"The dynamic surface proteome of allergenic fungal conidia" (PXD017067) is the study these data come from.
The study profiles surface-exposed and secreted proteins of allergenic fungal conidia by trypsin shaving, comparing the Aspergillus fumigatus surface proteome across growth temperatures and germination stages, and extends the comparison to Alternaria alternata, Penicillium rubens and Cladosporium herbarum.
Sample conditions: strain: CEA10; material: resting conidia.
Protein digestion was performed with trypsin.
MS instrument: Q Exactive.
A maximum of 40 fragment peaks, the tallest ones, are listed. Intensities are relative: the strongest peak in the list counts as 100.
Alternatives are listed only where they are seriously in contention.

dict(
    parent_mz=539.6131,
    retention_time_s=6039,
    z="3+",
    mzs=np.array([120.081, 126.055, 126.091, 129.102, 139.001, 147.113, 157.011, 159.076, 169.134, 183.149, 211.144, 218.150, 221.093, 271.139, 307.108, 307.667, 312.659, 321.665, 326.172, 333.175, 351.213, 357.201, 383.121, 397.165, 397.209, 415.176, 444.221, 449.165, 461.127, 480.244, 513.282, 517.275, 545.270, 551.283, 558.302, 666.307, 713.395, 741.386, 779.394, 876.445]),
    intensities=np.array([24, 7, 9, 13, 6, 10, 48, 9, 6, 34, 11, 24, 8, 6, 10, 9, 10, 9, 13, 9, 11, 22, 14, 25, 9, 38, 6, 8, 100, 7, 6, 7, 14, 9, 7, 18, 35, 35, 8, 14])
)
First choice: TGERTPVPIDAFDAK, confident, 99%
Mods: none | Molecular formula: C71H113N19O24 | Monoisotopic mass: 1615.8206 Da | Share of listed intensity explained: 44% | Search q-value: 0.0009 | Protein: Probable dipeptidyl peptidase 4 (dpp4, Q4WPH9) | Position in protein: 267-281 | Precursor neutral mass: 1615.817 Da | Residues the ladder does not order: T1-G2, E3-R4
Peak labels:
147.113,y(1)
218.150,y(2)
333.175,y(3)
480.244,y(4)
551.283,y(5)
666.307,y(6)
779.394,y(7)
876.445,y(8)
159.076,b(2)
444.221,b(4)
545.270,b(5)
321.665,b(6)++
741.386,b(7)
129.102,y(1)-H2O
312.659,b(6)-H2O++
517.275,a(5)
713.395,a(7)
326.172,int. PID
397.209,int. PIDA
449.165,int. DAFD
120.081,F immonium